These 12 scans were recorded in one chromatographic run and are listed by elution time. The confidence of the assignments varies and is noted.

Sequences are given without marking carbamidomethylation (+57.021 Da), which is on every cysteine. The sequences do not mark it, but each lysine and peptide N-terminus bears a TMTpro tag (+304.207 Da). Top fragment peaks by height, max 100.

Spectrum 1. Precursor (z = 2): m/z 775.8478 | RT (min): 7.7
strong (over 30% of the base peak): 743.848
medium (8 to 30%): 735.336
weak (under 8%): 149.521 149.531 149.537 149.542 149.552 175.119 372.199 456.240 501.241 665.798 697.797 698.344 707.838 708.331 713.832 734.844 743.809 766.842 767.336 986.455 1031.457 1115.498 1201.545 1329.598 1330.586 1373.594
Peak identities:
* 175.119 = y1 +R
* 986.455 = b6
* 1115.498 = b7 +E
* 372.199 = y3-CH4SO
* 501.241 = y4-CH4SO
* 743.848 = precursor-CH4SO²⁺
* 766.842 = precursor-H2O²⁺
* 767.336 = precursor-NH3²⁺
Proposed peptide: EGALCEENM[+15.9949]R with a sodium ion in place of a proton (+21.982 Da); the site is not settled 0.40
Measured neutral mass: 1549.681 Da

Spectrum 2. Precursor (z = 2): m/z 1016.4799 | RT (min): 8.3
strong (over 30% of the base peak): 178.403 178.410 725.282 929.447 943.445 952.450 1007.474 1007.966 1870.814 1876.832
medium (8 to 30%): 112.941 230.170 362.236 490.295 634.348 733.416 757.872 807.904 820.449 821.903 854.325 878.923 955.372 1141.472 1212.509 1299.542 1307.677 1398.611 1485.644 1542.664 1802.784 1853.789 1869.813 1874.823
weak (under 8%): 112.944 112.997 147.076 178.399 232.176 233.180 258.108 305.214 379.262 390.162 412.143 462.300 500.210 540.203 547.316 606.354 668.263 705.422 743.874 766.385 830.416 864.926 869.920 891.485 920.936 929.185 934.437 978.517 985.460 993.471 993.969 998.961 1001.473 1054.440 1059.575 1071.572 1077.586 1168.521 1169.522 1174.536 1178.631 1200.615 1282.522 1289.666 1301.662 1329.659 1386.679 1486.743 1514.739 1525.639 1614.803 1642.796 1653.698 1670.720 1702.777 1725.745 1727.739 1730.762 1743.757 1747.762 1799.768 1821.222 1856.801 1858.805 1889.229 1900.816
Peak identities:
* 147.076 = y1 +Q
* 390.162 = y3 +NE
* 854.325 = y7
* 955.372 = y8 +T
* 1054.440 = y9 +V
* 1141.472 = y10 +S
* 1212.509 = y11 +A
* 1299.542 = y12 +S
* 1398.611 = y13 +V
* 1485.644 = y14 +S
* 1542.664 = y15 +G
* 1670.720 = y16 +Q
* 362.236 = b1 +G
* 490.295 = b2 +Q
* 547.316 = b3 +G
* 634.348 = b4 +S
* 733.416 = b5 +V
* 820.449 = b6 +S
* 891.485 = b7 +A
* 978.517 = b8 +S
* 1077.586 = b9 +V
* 1178.631 = b10 +T
* 1329.659 = b11 +E[+21.9819]
* 1386.679 = b12 +G
* 1514.739 = b13 +Q
* 1642.796 = b14 +Q
* 258.108 = y2-H2O
* 500.210 = y4-H2O
* 1282.522 = y12-NH3
* 1525.639 = y15-NH3
* 1653.698 = y16-NH3
* 1059.575 = b9-H2O
* 462.300 = a2
* 606.354 = a4
* 705.422 = a5
* 1301.662 = a11
* 1486.743 = a13
* 1614.803 = a14
* 1007.474 = precursor-H2O²⁺
* 1007.966 = precursor-NH3²⁺
* 305.214 = whole tag
Proposed peptide: GQGSVSASVTEGQQNEQ with a sodium ion in place of a proton (+21.982 Da) (unlocalised) 0.90
Measured neutral mass: 2030.945 Da

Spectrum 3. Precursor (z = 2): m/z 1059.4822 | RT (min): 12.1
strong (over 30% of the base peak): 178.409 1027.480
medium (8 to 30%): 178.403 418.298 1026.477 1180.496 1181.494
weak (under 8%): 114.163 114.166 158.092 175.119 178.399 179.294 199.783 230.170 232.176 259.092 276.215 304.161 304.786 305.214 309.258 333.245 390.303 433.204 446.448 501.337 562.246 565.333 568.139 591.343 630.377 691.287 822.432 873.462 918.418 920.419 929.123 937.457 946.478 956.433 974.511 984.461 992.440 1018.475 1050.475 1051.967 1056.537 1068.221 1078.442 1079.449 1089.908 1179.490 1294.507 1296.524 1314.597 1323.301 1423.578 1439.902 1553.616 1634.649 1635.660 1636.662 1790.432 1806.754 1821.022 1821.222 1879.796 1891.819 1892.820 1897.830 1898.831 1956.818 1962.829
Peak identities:
* 175.119 = y1 +R
* 304.161 = y2 +E
* 433.204 = y3 +E
* 562.246 = y4 +E
* 691.287 = y5 +E
* 918.418 = y7 +NL
* 1078.442 = y8 +C
* 1179.490 = y9 +T
* 1294.507 = y10 +D
* 418.298 = b1 +L
* 565.333 = b2 +M[+15.9949]
* 822.432 = b4 +EQ
* 937.457 = b5 +D
* 158.092 = y1-NH3
* 1634.649 = y13-CH4SO
* 501.337 = b2-CH4SO
* 630.377 = b3-CH4SO
* 873.462 = b5-CH4SO
* 974.511 = b6-CH4SO
* 390.303 = a1
* 1026.477 = precursor-CH4SO²⁺
* 305.214 = whole tag
* 1079.449 = y8+i
* 1180.496 = y9+i
* 1181.494 = y9+2i
* 1635.660 = y13-CH4SO+i
* 1636.662 = y13-CH4SO+2i
Proposed peptide: LM[+15.9949]EQDTCNLEEEER with an M+2 precursor 0.99
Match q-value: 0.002
Measured neutral mass: 2116.950 Da (M+2 peak)

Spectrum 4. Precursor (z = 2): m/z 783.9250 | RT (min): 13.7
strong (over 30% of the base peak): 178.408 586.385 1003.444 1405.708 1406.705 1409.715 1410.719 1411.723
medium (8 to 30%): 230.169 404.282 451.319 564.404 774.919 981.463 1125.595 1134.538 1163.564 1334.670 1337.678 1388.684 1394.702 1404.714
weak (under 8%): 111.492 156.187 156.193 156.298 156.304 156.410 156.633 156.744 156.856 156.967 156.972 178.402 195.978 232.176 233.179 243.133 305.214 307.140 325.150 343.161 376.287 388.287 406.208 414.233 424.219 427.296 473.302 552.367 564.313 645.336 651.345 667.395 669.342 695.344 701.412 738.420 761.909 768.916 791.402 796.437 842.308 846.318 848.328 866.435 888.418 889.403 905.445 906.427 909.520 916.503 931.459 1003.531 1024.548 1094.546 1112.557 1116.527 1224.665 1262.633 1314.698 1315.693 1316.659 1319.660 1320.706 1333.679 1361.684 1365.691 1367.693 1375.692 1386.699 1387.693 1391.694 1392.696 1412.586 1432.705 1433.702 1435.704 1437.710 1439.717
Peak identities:
* 451.319 = y1 +K
* 564.404 = y2 +L
* 701.412 = y3 +D[+21.9819]
* 916.503 = y5 +TN
* 1003.531 = y6 +S
* 1163.564 = y7 +C
* 404.282 = b1 +V
* 564.313 = b2 +C
* 651.345 = b3 +S
* 866.435 = b5 +TN
* 1003.444 = b6 +D[+21.9819]
* 1116.527 = b7 +L
* 376.287 = a1
* 774.919 = precursor-H2O²⁺
* 305.214 = whole tag
Proposed peptide: VCSTNDLK and a sodium ion in place of a proton (+21.982 Da), position not fixed by the fragments 0.90
Measured neutral mass: 1565.835 Da

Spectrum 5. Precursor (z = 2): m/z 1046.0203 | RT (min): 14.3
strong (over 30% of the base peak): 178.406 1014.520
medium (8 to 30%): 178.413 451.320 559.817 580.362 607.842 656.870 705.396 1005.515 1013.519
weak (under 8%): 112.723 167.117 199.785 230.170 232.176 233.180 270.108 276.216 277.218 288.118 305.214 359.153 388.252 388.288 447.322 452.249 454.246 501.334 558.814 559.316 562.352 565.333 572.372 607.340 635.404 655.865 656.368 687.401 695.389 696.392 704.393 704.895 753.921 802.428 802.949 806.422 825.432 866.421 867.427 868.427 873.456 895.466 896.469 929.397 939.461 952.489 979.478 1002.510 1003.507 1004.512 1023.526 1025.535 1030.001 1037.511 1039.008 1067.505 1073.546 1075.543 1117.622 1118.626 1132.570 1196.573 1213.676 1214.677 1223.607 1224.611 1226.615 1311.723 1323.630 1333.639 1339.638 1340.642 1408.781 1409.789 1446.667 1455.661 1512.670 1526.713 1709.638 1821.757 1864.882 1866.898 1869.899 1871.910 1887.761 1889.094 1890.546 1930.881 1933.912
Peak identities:
* 451.320 = y1 +K
* 580.362 = y2 +E
* 695.389 = y3 +D
* 895.466 = y5 +AE
* 952.489 = y6 +G
* 1023.526 = y7 +A
* 1223.607 = y9 +AE
* 452.249 = b1 +M[+15.9949]
* 565.333 = b2 +L
* 866.421 = b5 +ADD
* 562.352 = y2-H2O
* 806.422 = y4-H2O
* 1005.515 = y7-H2O
* 501.334 = b2-CH4SO
* 572.372 = b3-CH4SO
* 687.401 = b4-CH4SO
* 802.428 = b5-CH4SO
* 1002.510 = b7-CH4SO
* 1073.546 = b8-CH4SO
* 305.214 = whole tag
* 696.392 = y3+i
* 867.427 = b5+i
* 868.427 = b5+2i
* 896.469 = y5+i
* 1003.507 = b7-CH4SO+i
* 1004.512 = b7-CH4SO+2i
* 1224.611 = y9+i
Proposed peptide: M[+15.9949]LADDAEAGAEDEK with an M+2 precursor 0.90
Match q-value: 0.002
Measured neutral mass: 2090.026 Da (M+2 peak)

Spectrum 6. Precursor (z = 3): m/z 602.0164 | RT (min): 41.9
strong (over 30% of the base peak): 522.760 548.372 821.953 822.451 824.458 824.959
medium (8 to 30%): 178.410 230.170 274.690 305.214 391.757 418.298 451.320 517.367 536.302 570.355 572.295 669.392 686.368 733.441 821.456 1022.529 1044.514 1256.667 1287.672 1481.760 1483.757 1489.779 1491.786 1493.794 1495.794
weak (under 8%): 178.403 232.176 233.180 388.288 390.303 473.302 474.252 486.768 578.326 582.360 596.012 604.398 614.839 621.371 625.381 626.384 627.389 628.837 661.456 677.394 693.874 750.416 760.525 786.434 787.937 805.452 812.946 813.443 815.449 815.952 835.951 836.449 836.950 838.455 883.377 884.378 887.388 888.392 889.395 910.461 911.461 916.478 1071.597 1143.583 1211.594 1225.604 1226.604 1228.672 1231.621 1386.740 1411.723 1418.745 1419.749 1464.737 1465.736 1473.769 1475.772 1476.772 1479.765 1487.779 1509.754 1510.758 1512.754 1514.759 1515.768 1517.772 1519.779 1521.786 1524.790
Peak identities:
* 451.320 = y1 +K
* 548.372 = y2 +P
* 274.690 = y2²⁺
* 661.456 = y3 +L
* 760.525 = y4 +V
* 1071.597 = y7 +SSD[+21.9819]
* 536.302 = y7²⁺
* 1287.672 = y9 +SE
* 1386.740 = y10 +V
* 693.874 = y10²⁺
* 418.298 = b1 +L
* 517.367 = b2 +V
* 604.398 = b3 +S
* 733.441 = b4 +E
* 1044.514 = b7 +SSD[+21.9819]
* 1143.583 = b8 +V
* 1256.667 = b9 +L
* 390.303 = a1
* 1228.672 = a9
* 596.012 = precursor-H2O³⁺
* 305.214 = whole tag
Proposed peptide: LVSESSDVLPK and a sodium ion in place of a proton (+21.982 Da), position not fixed by the fragments 0.90
Measured neutral mass: 1803.027 Da

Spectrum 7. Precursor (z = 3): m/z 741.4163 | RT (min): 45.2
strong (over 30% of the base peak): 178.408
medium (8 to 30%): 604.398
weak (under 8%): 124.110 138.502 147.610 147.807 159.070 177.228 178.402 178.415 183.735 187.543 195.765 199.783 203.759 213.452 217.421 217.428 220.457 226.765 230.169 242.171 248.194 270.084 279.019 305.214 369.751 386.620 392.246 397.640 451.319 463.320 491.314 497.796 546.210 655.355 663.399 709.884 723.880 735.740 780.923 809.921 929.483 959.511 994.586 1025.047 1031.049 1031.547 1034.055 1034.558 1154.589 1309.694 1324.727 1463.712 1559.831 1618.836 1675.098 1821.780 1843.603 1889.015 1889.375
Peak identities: nothing assigned
Proposed peptide: none found
Measured neutral mass: 2221.227 Da

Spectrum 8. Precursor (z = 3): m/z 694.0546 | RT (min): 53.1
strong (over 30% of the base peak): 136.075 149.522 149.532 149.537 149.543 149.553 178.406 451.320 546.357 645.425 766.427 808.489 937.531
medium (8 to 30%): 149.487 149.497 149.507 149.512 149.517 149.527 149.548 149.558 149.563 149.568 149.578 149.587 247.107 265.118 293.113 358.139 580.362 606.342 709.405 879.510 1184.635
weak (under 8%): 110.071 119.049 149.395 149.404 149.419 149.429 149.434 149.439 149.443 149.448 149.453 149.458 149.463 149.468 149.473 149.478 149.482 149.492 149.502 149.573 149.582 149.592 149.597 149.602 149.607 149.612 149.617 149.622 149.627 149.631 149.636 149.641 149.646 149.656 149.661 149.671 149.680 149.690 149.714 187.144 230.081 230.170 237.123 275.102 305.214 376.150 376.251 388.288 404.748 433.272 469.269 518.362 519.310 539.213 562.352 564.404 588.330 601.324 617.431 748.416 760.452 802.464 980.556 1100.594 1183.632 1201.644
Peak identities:
* 451.320 = y1 +K
* 580.362 = y2 +E
* 709.405 = y3 +E
* 766.427 = y4 +G
* 879.510 = y5 +L
* 980.556 = y6 +T
* 376.251 = b1 +A
* 433.272 = b2 +G
* 546.357 = b3 +L
* 645.425 = b4 +V
* 808.489 = b5 +Y
* 937.531 = b6 +E
* 1100.594 = b7 +Y
* 1201.644 = b8 +T
* 562.352 = y2-H2O
* 748.416 = y4-H2O
* 1183.632 = b8-H2O
* 518.362 = a3
* 617.431 = a4
* 136.075 = imm Y
* 305.214 = whole tag
* 1184.635 = b8-H2O+i
Proposed peptide: AGLVYEYTLGEEK 0.99
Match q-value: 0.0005
Measured neutral mass: 2079.142 Da
Specificity: one end was not made by the enzyme

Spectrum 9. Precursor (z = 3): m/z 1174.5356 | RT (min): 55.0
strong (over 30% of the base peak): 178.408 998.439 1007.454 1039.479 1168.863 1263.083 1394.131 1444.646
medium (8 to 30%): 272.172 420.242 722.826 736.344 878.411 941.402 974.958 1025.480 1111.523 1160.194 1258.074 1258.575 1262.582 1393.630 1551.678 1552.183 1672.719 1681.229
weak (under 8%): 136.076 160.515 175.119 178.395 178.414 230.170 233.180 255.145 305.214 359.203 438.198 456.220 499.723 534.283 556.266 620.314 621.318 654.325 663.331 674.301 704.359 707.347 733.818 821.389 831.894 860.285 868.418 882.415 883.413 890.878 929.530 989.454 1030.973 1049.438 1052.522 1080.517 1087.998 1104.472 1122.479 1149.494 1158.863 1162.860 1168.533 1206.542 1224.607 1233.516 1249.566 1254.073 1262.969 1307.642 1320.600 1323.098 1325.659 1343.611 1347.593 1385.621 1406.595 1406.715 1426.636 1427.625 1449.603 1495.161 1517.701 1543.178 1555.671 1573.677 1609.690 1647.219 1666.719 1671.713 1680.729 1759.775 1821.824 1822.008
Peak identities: nothing assigned
Proposed peptide: no peptide assigned
Measured neutral mass: 3520.585 Da

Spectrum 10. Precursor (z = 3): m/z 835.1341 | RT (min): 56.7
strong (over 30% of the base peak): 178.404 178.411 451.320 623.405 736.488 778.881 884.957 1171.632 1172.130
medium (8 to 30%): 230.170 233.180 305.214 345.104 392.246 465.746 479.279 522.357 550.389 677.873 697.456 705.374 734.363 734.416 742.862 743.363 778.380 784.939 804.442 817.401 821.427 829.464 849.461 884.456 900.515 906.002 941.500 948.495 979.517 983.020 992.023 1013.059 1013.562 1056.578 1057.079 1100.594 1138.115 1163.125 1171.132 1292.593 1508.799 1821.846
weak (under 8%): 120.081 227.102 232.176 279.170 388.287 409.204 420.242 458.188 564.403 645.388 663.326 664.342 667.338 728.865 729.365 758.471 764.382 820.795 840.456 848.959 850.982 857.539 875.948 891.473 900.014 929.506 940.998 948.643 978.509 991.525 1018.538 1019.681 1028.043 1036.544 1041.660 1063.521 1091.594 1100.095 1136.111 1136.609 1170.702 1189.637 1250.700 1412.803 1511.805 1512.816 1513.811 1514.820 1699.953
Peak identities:
* 451.320 = y1 +K
* 522.357 = y2 +A
* 623.405 = y3 +T
* 736.488 = y4 +L
* 948.643 = y6 +LV
* 1019.681 = y7 +A
* 1170.702 = y8 +E[+21.9819]
* 1412.803 = y10 +NQ
* 1699.953 = y13 +SSI
* 900.014 = y14²⁺ +V
* 1013.059 = y16²⁺ +PE
* 1056.578 = y17²⁺ +S
* 392.246 = b1 +S
* 479.279 = b2 +S
* 705.374 = b4 +PE
* 804.442 = b5 +V
* 891.473 = b6 +S
* 978.509 = b7 +S
* 1091.594 = b8 +I
* 829.464 = precursor-NH3³⁺
* 305.214 = whole tag
* 900.515 = y14²⁺+i
Proposed peptide: SSPEVSSINQEALVLTAK and a sodium ion in place of a proton (+21.982 Da), position not fixed by the fragments 0.90
Measured neutral mass: 2502.380 Da

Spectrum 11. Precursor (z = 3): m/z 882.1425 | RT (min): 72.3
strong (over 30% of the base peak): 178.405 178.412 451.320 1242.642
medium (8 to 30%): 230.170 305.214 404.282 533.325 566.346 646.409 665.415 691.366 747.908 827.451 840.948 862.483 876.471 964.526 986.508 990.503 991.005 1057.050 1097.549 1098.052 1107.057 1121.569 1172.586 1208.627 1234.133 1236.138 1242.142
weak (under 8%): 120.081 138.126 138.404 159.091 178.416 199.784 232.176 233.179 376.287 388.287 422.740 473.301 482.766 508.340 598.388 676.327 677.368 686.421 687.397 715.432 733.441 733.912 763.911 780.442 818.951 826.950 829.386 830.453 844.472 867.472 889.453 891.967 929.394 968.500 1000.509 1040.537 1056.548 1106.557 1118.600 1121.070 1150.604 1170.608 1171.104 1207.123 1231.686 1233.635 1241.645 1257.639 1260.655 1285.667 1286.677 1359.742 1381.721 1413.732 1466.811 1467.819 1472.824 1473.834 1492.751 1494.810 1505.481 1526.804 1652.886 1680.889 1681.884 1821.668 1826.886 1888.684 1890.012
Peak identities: nothing assigned
Proposed peptide: none found
Measured neutral mass: 2643.406 Da

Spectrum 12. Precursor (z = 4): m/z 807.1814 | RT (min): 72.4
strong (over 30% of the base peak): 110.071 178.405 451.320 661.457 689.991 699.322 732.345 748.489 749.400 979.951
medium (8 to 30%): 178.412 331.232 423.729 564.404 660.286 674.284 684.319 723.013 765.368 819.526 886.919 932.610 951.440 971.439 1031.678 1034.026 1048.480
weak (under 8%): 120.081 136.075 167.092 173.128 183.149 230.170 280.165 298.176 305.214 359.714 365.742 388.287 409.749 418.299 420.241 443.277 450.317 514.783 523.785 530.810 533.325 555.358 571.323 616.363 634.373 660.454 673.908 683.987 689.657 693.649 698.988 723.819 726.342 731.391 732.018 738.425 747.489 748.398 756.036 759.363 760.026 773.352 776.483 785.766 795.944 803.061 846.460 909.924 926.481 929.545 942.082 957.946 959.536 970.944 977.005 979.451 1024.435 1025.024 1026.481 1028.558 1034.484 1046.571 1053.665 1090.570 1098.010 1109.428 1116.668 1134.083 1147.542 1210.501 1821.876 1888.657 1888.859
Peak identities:
* 451.320 = y1 +K
* 564.404 = y2 +L
* 661.457 = y3 +P
* 331.232 = y3²⁺
* 748.489 = y4 +S
* 819.526 = y5 +A
* 932.610 = y6 +L
* 1031.678 = y7 +V
* 738.425 = y11²⁺
* 795.944 = y12²⁺ +D
* 926.481 = y14²⁺ +CT
* 977.005 = y15²⁺ +T
* 1034.026 = y16²⁺ +N
* 1090.570 = y17²⁺ +L
* 1134.083 = y18²⁺ +S
* 420.241 = b1 +D
* 533.325 = b2 +I
* 634.373 = b3 +T
* 749.400 = b4 +D
* 846.460 = b5 +P
* 959.536 = b6 +L
* 1046.571 = b7 +S
* 1048.480 = b16²⁺
* 1098.010 = b17²⁺ +V
* 1147.542 = b18²⁺ +V
* 365.742 = y4-H2O²⁺
* 1025.024 = y16-H2O²⁺
* 616.363 = b3-H2O
* 731.391 = b4-H2O
* 1028.558 = b7-H2O
* 280.165 = internal-PLS-H2O
* 298.176 = internal-PLS
* 110.071 = imm H
* 305.214 = whole tag
Proposed peptide: DITDPLSLNTCTDEGHVVLASPLK with a sodium ion in place of a proton (+21.982 Da) (unlocalised) 0.90
Measured neutral mass: 3224.696 Da

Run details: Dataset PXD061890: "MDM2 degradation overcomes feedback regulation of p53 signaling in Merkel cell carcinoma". The biological source of the sample is Homo sapiens. Digestion protease: trypsin. Instrument: Orbitrap Fusion Lumos; fragmentation: HCD.